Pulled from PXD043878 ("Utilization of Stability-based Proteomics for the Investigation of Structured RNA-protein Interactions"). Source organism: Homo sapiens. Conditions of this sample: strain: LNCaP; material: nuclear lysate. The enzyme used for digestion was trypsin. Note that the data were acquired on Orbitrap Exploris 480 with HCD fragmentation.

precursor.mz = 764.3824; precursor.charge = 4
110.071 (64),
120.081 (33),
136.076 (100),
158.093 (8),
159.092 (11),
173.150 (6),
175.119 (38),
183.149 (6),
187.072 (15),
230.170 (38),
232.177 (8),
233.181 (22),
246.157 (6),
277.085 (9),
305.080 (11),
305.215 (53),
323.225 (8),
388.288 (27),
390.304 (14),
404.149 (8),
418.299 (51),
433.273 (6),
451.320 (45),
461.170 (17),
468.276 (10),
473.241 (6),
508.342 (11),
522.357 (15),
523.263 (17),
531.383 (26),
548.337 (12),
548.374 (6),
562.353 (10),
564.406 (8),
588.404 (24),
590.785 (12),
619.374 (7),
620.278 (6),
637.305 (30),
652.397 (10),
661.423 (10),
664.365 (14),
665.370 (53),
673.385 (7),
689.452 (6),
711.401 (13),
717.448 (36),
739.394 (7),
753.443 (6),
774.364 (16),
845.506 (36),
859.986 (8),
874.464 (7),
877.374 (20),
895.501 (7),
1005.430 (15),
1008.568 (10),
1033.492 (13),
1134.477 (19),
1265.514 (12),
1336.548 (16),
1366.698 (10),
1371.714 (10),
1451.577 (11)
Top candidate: (tmtpro)-LLGEQYYK(tmtpro)DAMEQCHNYNAR (0.99)
Modifications: a TMTpro tag on the N-terminus and a TMTpro tag on K8
Molecular formula: C121[13C]14H206N32[15N]4O40S2
Calculated mass: 3053.4985 Da
Precursor error: +0.7 ppm
Protein: Zinc finger protein ubi-d4 (DPF2, Q92785)
Protein positions: 11-30
Taxon: Homo sapiens
Observed mass: 3053.500 Da
Labelled peaks:
- 110.071: imm(H)
- 136.076: imm(Y)
- 158.093: y1-NH3
- 175.119: y1
- 187.072: int. GE
- 246.157: y2
- 305.215: cleaved tag
- 390.304: a1
- 418.299: b1
- 523.263: y4
- 531.383: b2
- 548.337: int. K(tmtpro)D
- 588.404: b3
- 619.374: int. K(tmtpro)DA
- 620.278: y5-NH3
- 637.305: y5
- 689.452: a4
- 711.401: int. YK(tmtpro)D
- 717.448: b4
- 774.364: y6
- 845.506: b5
- 859.986: b9²⁺
- 874.464: int. YYK(tmtpro)D
- 877.374: y7
- 895.501: b10²⁺
- 1005.430: y8
- 1008.568: b6
- 1134.477: y9
- 1265.514: y10
- 1336.548: y11
- 1451.577: y12